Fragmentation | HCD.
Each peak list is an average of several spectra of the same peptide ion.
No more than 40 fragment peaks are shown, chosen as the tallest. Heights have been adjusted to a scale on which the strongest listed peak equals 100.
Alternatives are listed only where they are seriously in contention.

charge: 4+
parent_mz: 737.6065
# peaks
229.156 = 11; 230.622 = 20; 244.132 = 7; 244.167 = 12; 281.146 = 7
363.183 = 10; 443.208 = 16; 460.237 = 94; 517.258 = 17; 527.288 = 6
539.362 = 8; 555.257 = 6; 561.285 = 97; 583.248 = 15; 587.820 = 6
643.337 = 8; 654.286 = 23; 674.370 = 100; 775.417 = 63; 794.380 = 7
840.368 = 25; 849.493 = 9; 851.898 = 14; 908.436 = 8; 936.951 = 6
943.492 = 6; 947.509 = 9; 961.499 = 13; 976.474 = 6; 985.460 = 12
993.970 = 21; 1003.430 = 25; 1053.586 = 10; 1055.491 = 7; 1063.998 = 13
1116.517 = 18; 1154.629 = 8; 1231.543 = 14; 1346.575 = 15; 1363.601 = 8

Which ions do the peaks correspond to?
230.622	y4++
244.132	internal DK
281.146	y5++
363.183	y3
443.208	y4-NH3
460.237	y4
555.257	a6
561.285	y5
583.248	b6
654.286	b7
674.370	y6
775.417	y7
794.380	b14++
840.368	b8
851.898	b15++
908.436	b16++
936.951	b17++
943.492	y8-H2O
961.499	y8
985.460	b18-NH3++
993.970	b18++
1003.430	b9
1116.517	b10
1231.543	b11
1346.575	b12

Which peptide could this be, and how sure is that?
1) SGTEAHAWYLDDKIDIGNWTITPGMR	very strong

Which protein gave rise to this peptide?
Fe(3+) dicitrate transport protein FecA (fecA, P13036), residues 475 to 500.

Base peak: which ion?
That's y6 at m/z 674.370, in other words the last 6 residues (ITPGMR), charge 1+.

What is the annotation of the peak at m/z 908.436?
The peak at m/z 908.436 is assigned to b16++, which represents the first 16 residues (SGTEAHAWYLDDKIDI), charge 2+.